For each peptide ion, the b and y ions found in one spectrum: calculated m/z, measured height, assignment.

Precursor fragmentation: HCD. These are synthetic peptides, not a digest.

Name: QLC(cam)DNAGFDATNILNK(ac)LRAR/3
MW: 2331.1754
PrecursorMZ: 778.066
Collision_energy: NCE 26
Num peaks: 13
242.1499 110 b(2)
402.1806 20 b(3)
456.7905 10 y(7)^2+
620.8779 30 y(10)^2+
656.3964 180 y(11)^2+
713.9099 220 y(12)^2+
787.4441 230 y(13)^2+
815.9548 999 y(14)^2+
851.4734 450 y(15)^2+
908.4948 290 y(16)^2+
966.0083 440 y(17)^2+
1046.0237 779 y(18)^2+
1102.5657 50 y(19)^2+

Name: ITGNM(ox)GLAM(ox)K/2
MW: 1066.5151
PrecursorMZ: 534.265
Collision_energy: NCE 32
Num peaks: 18
147.1128 190 y(1)
215.1390 719 b(2)
294.1482 300 y(2)
341.6667 80 y(6)^2+
365.1853 460 y(3)
386.2034 50 b(4)
398.6882 170 y(7)^2+
427.1989 140 y(8)^2+
477.7228 869 y(9)^2+
533.2388 30 b(5)
535.2908 490 y(5)
590.2603 50 b(6)
682.3262 230 y(6)
703.3444 20 b(7)
774.3815 20 b(8)
796.3692 140 y(7)
853.3906 999 y(8)
954.4383 569 y(9)

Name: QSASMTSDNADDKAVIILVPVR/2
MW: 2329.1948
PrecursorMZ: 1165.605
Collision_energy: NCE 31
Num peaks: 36
175.1190 160 y(1)
216.0979 80 b(2)
287.1350 70 b(3)
371.2401 999 y(3)
374.1670 80 b(4)
470.3085 290 y(4)
505.2075 30 b(5)
583.3926 330 y(5)
606.2552 20 b(6)
696.4767 390 y(6)
761.9512 100 y(14)^2+
808.3141 40 b(8)
809.5607 300 y(7)
819.4647 20 y(15)^2+
862.9807 60 y(16)^2+
908.6292 210 y(8)
913.5045 110 y(17)^2+
979.0248 70 y(18)^2+
1022.5408 110 y(19)^2+
1058.0593 70 y(20)^2+
1101.5753 50 y(21)^2+
1107.7612 250 y(10)
1222.7882 250 y(11)
1223.4481 20 b(12)
1337.8151 190 y(12)
1351.5431 20 b(13)
1408.8522 120 y(13)
1521.6486 30 b(15)
1522.8951 170 y(14)
1634.7327 20 b(16)
1637.9221 130 y(15)
1724.9541 180 y(16)
1747.8167 20 b(17)
1826.0018 140 y(17)
1957.0422 30 y(18)
1959.9692 30 b(19)

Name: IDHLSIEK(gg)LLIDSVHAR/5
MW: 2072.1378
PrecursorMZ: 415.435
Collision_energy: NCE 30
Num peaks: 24
175.1190 130 y(1)
192.1111 140 y(3)^2+
229.1183 90 b(2)
240.1343 40 b(4)^2+
241.6453 40 y(4)^2+
246.1561 140 y(2)
285.1613 150 y(5)^2+
342.6748 300 y(6)^2+
366.1772 350 b(3)
383.2150 440 y(3)
399.2169 390 y(7)^2+
455.7589 260 y(8)^2+
479.2613 100 b(4)
482.2834 120 y(4)
512.3009 80 y(9)^2+
525.7825 50 b(8)^2+
566.2933 220 b(5)
569.3154 370 y(5)
679.3774 50 b(6)
684.3423 999 y(6)
797.4265 290 y(7)
808.4199 90 b(7)
910.5105 110 y(8)
1023.5945 40 y(9)

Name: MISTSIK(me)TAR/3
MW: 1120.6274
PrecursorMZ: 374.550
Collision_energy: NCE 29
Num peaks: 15
175.1190 100 y(1)
245.1318 30 b(2)
245.1608 30 y(4)^2+
246.1561 50 y(2)
301.7029 50 y(5)^2+
345.2189 160 y(6)^2+
347.2037 90 y(3)
395.7427 170 y(7)^2+
439.2587 999 y(8)^2+
489.3144 180 y(4)
495.8008 290 y(9)^2+
602.3984 80 y(5)
689.4304 190 y(6)
790.4781 70 y(7)
877.5101 80 y(8)

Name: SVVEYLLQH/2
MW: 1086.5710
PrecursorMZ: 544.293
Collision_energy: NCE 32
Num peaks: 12
156.0768 709 y(1)
187.1077 999 b(2)
284.1353 270 y(2)
286.1761 200 b(3)
337.1870 20 y(5)^2+
397.2194 410 y(3)
415.2187 70 b(4)
451.2425 20 y(7)^2+
510.3035 260 y(4)
673.3668 709 y(5)
802.4094 480 y(6)
901.4778 639 y(7)

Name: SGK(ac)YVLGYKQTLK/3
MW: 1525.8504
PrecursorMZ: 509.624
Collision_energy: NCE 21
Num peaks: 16
145.0608 80 b(2)
147.1128 30 y(1)
315.1663 250 b(3)
419.2451 50 y(7)^2+
475.7871 80 y(8)^2+
478.2296 20 b(4)
525.3213 140 y(9)^2+
577.2980 40 b(5)
606.8530 999 y(10)^2+
617.3981 10 y(5)
634.3377 20 b(11)^2+
691.9058 430 y(11)^2+
720.4165 280 y(12)^2+
780.4614 10 y(6)
837.4828 40 y(7)
950.5670 20 y(8)

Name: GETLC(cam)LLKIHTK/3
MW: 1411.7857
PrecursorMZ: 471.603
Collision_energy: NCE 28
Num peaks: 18
147.1128 60 y(1)
187.0713 250 b(2)
248.1605 70 y(2)
288.1190 30 b(3)
313.7029 20 y(5)^2+
370.2449 20 y(6)^2+
385.2194 40 y(3)
426.7869 30 y(7)^2+
498.3035 90 y(4)
506.8022 330 y(8)^2+
563.3443 240 y(9)^2+
583.3235 10 b(10)^2+
613.8681 999 y(10)^2+
626.3984 80 y(5)
633.8474 20 b(11)^2+
739.4825 80 y(6)
852.5665 60 y(7)
1012.5972 90 y(8)

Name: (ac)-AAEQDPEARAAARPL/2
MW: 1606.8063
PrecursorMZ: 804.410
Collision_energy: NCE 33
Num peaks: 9
185.0921 40 b(2)
229.1547 80 y(2)
314.1347 30 b(3)
413.2563 160 y(8)^2+
526.3040 999 y(10)^2+
527.3300 20 y(5)
598.3671 30 y(6)
647.8467 50 y(12)^2+
690.3367 100 b(13)^2+

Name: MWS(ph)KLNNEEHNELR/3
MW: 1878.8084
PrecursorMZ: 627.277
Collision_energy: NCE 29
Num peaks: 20
175.1190 210 y(1)
288.2030 569 y(2)
318.1271 450 b(2)
334.6774 440 y(5)^2+
399.1987 350 y(6)^2+
417.2456 140 y(3)
463.7200 130 y(7)^2+
485.1254 110 b(3)
520.7414 190 y(8)^2+
531.2885 759 y(4)
577.7629 619 y(9)^2+
634.3049 999 y(10)^2+
668.3475 889 y(5)
698.3524 669 y(11)^2+
781.8516 310 y(12)^2+
797.3900 589 y(6)
926.4326 220 y(7)
1040.4756 120 y(8)
1154.5184 230 y(9)
1267.6025 80 y(10)

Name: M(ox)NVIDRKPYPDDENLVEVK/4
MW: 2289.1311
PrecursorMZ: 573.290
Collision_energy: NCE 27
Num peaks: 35
147.1128 140 y(1)
237.6497 60 y(4)^2+
246.1812 330 y(2)
262.0856 100 b(2)
294.1918 80 y(5)^2+
351.2133 40 y(6)^2+
361.1540 130 b(3)
375.2238 380 y(3)
410.8815 10 b(10)^3+
449.2238 50 b(11)^3+
474.2922 999 y(4)
487.5661 110 b(12)^3+
530.5803 140 b(13)^3+
567.2922 60 b(9)^2+
567.9651 30 y(14)^3+
568.5947 170 b(14)^3+
579.2878 40 y(10)^2+
587.3763 370 y(5)
589.2650 40 b(5)
606.2893 30 b(15)^3+
644.0021 20 y(16)^3+
673.3321 90 b(11)^2+
677.0248 30 y(17)^3+
701.4192 290 y(6)
715.0392 30 y(18)^3+
730.8456 320 b(12)^2+
745.3661 20 b(6)
795.3669 390 b(13)^2+
830.4618 20 y(7)
852.3883 839 b(14)^2+
873.4611 20 b(7)
908.9304 110 b(15)^2+
945.4888 20 y(8)
1022.9858 20 b(17)^2+
1133.5771 20 b(9)

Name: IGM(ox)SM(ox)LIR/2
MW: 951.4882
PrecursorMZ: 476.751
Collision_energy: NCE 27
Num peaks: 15
171.1128 200 b(2)
175.1190 250 y(1)
288.2030 110 y(2)
318.1482 90 b(3)
391.6986 320 y(6)^2+
401.2871 110 y(3)
405.1802 10 b(4)
420.2093 220 y(7)^2+
548.3225 90 y(4)
552.2156 30 b(5)
635.3545 539 y(5)
665.2997 50 b(6)
778.3838 30 b(7)
782.3899 230 y(6)
839.4114 999 y(7)